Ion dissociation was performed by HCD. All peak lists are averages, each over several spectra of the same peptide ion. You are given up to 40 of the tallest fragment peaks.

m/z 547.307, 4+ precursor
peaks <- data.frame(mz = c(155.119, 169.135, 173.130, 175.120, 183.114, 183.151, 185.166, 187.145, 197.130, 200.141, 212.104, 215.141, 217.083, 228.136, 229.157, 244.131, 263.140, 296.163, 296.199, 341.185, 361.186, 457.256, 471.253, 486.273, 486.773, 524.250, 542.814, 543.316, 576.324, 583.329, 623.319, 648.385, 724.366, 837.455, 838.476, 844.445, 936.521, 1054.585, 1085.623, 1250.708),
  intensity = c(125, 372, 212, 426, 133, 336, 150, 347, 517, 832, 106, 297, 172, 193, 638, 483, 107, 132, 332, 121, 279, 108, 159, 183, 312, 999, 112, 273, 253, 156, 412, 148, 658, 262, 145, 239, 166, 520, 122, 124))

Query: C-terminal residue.
That is arginine (R).

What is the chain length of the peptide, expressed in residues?
A total of 20 residues.

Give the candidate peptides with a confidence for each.
TDSIEKGLPIPVVITVYADR
Assignment confidence: 0.99

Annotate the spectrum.
y1 at 175.120; y3 at 361.186; y4 at 524.250; y5 at 623.319; y6 at 724.366; y7 at 837.455; y8 at 936.521; b2 at 217.083; b8 at 844.445; b9 2+ at 471.253; b10 at 1054.585; b11 2+ at 576.324; b12 at 1250.708; internal PV-CO at 169.135; internal IT-CO at 187.145; internal PV at 197.130; internal IT at 215.141; internal VY at 263.140; internal PVV at 296.199

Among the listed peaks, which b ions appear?
b2, b8, b9, b10, b11 and b12.

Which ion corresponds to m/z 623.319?
m/z 623.319 is y5: the last 5 residues (VYADR), charge 1+.

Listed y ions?
y1, y3, y4, y5, y6, y7 and y8.